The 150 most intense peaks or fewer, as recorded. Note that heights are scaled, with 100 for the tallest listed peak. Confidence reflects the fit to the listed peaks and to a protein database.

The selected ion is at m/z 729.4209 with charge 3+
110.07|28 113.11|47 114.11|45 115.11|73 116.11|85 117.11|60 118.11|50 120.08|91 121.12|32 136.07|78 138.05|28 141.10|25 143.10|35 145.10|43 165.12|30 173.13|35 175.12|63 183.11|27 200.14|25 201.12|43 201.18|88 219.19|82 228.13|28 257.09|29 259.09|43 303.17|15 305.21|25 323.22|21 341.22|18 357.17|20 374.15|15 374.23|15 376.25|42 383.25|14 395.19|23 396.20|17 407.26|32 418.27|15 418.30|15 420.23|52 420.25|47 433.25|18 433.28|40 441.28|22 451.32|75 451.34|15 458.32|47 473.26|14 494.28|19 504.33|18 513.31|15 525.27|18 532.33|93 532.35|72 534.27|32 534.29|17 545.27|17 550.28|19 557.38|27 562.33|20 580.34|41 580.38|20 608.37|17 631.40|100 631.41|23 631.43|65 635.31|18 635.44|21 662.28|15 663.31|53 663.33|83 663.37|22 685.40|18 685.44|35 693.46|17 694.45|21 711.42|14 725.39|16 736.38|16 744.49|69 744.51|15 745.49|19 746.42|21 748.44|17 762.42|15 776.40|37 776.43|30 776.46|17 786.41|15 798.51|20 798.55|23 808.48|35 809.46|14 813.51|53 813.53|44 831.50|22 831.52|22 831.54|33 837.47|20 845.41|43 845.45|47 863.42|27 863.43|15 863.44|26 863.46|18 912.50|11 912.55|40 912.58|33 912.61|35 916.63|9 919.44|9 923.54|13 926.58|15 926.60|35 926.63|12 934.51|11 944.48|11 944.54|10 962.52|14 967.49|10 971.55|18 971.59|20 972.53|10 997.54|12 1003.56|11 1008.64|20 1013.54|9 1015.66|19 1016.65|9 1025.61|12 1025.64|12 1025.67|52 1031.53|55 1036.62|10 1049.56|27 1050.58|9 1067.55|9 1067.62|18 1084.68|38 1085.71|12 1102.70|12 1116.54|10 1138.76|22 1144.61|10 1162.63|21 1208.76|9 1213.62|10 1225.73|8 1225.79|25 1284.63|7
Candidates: {"[iTRAQ8plex]-AGVVLSLASIYDLEK[iTRAQ8plex]": "very high"}
Calculated mass: 2185.2819 Da; Bonds covered: 11 of 14; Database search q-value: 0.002
Fragment ions: 113.11 -> reporter ion; 114.11 -> reporter ion; 115.11 -> reporter ion; 116.11 -> reporter ion; 117.11 -> reporter ion; 118.11 -> reporter ion; 121.12 -> reporter ion; 136.07 -> Y immonium; 376.25 -> b1; 433.28 -> b2; 451.32 -> y1; 504.33 -> a3; 532.33 -> b3; 534.29 -> y6-17^2; 631.41 -> b4; 744.49 -> b5; 745.49 -> b5+i; 808.48 -> y4; 813.51 -> b6-18; 831.52 -> b6; 926.60 -> b7-18; 971.55 -> y5; 1015.66 -> b8; 1084.68 -> b9-18; 1102.70 -> b9
Apparently also in the isolation window: [iTRAQ8plex]-DNELSVSLLNIQVGLIR/3 at m/z 729.75, with 557.38 -> y5; 863.44 -> b5; 1025.64 -> y9; 1162.63 -> b8

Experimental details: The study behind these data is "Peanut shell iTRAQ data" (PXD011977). The sample was sourced from Arachis hypogaea. Sample conditions: run type: fraction series; material: shell; extract: high-pH reversed-phase peptide fraction; itraq channels: mixed treatment conditions. Proteolysis: trypsin. Spectra from TripleTOF 5600.